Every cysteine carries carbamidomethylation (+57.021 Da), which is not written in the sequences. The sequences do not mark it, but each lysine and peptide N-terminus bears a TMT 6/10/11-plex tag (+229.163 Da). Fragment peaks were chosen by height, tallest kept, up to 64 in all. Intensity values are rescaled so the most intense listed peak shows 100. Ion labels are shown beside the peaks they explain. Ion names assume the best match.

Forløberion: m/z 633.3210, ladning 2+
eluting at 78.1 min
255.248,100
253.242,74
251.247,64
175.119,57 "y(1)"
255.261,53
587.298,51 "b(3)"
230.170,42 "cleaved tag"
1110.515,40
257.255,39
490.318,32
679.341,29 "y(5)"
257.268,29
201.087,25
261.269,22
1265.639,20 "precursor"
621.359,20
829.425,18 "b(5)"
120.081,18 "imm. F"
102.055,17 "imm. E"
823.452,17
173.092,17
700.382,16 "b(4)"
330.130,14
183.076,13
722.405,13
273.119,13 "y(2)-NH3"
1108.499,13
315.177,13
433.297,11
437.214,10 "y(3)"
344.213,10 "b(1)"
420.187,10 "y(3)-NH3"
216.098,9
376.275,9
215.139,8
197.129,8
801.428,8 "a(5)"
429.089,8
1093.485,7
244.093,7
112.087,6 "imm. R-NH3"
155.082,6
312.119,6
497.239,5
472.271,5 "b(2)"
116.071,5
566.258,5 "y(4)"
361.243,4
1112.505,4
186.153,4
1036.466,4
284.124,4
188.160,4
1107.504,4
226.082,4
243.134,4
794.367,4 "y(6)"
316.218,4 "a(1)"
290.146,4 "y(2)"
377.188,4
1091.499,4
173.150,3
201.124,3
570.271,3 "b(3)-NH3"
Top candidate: NQDLEFDR
Confidence in the match: 0.99
Modified residues: only the fixed ones; Precursor error: +1.9 ppm; Bond coverage: 7 of 7; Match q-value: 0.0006; Protein's organism: Cyprinodon variegatus; Residues whose order the peaks leave open: none

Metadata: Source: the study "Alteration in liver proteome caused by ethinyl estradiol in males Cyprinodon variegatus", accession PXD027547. Sample from Cyprinodon variegatus. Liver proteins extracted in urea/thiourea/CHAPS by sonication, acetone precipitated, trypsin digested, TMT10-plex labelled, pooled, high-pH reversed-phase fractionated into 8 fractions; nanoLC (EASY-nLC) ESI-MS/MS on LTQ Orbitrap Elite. Conditions of this sample: run type: fraction series; material: liver; sex: male; TMT mix: 5 ethinyl estradiol 100 ng/L pools and 5 solvent control (DMSO) pools; time: 7 days exposure. Digest: trypsin. For these measurements the instrument was LTQ Orbitrap Elite.